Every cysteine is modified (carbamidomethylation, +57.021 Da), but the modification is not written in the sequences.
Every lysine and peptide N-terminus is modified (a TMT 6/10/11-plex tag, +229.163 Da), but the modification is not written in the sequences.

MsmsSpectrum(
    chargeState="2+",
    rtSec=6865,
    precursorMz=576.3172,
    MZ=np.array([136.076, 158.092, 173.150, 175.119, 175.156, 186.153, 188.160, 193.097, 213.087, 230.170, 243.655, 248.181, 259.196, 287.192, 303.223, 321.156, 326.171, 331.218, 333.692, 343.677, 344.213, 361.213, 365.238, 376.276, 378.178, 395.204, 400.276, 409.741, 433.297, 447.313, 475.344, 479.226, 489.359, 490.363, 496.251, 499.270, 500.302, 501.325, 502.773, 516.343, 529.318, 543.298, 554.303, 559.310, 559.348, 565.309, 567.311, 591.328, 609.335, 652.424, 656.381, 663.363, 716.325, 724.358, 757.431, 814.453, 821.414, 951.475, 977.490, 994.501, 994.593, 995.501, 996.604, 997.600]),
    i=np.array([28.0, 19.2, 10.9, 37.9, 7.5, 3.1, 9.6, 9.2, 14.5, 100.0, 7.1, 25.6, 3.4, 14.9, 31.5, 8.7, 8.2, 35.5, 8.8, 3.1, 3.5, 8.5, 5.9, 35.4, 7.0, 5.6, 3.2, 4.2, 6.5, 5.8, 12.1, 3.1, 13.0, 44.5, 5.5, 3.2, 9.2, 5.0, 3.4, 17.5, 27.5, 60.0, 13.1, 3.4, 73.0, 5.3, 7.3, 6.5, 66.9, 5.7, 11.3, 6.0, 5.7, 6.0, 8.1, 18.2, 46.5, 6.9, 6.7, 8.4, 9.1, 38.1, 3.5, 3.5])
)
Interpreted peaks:
m/z 175.12: y1
m/z 395.20: y3
m/z 496.25: y4
m/z 609.34: y5
m/z 724.36: y6
m/z 821.41: y7
m/z 331.22: b1
m/z 543.30: b3
m/z 656.38: b4
m/z 757.43: b5
m/z 814.45: b6
m/z 158.09: y1-NH3
m/z 321.16: y2-NH3
m/z 378.18: y3-NH3
m/z 479.23: y4-NH3
m/z 591.33: y5-H2O
m/z 303.22: a1
m/z 400.28: a2
m/z 567.31: p-H2O++
m/z 213.09: int(PD)
m/z 326.17: int(PDI)
m/z 136.08: Imm-Y
m/z 230.17: cleaved tag
Assignment: TPDITGYR
Match probability: 0.99
Close rivals: none
Elemental formula: C48[13C]4H83N12[15N]O16
Mass error: +1.1 ppm
Share of listed intensity explained: 52%
Protein: Fibronectin (FN1, P02751)
Protein's organism: Homo sapiens
Precursor neutral mass: 1150.620 Da
Order taken from the database: none

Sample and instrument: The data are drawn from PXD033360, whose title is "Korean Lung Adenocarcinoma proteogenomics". The biological material was derived from Homo sapiens. Enzymatic digestion was performed using trypsin. Tandem mass spectra were obtained on Q Exactive by means of HCD fragmentation.